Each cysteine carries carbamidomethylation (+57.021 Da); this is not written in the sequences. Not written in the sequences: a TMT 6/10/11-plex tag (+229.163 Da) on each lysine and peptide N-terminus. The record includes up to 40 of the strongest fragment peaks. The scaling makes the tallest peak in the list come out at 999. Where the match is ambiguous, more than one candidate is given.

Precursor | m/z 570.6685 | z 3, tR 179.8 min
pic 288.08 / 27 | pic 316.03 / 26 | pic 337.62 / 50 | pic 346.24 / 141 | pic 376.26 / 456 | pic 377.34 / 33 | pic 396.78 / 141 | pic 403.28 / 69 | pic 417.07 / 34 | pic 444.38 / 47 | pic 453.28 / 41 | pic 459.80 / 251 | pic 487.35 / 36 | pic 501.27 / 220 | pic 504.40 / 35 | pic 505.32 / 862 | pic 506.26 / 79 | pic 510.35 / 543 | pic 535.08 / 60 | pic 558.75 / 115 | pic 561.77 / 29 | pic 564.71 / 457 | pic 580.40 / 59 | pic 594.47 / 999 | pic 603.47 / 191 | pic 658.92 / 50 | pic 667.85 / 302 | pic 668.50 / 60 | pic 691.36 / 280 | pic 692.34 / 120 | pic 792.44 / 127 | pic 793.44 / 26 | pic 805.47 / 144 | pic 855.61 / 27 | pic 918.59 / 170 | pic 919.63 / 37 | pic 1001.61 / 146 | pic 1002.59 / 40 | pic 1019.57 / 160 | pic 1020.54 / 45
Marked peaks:
  376.26 y1
  505.32 y2
  691.36 y3
  346.24 y3^2+
  792.44 y4
  396.78 y4^2+
  453.28 y5^2+
  805.47 b5
  403.28 b5^2+
  918.59 b6
  459.80 b6^2+
  1019.57 b7
  603.47 b8^2+
  667.85 b9^2+
  487.35 y2-H2O
  444.38 y5-H2O^2+
  594.47 b8-H2O^2+
  1001.61 b7-H2O or y6-NH3
  564.71 precursor-H2O^3+
  377.34 y1 13C
  506.26 y2 13C
  793.44 y4 13C
  919.63 b6 13C
  1020.54 b7 13C
Sequence: YAVEILTWEK (confident, 99%)
Mods: only the fixed ones; Chemical formula: C76[13C]8H130N14[15N]2O21; Theoretical neutral mass: 1708.9806 Da; Mass error: +1.8 ppm; Backbone bonds with an ion: 5 of 9; Protein match: E3 ubiquitin-protein ligase UBR2 (UBR2, Q8IWV8); Protein's organism: Homo sapiens

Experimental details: The sample derives from Homo sapiens. Conditions of this sample: run type: fraction series; strain: Jurkat; material: cells; health: T-cell acute lymphoblastic leukemia cell line; time: 4 hours; tmt channels: vehicle (DMSO) x3, ALV1 1 µM, ALV2 1 µM; fraction: 2. Enzyme: trypsin. The measurements used Orbitrap Fusion Lumos as the mass spectrometer and CID for fragmentation. The fragment scans are low resolution (about ±0.5 m/z).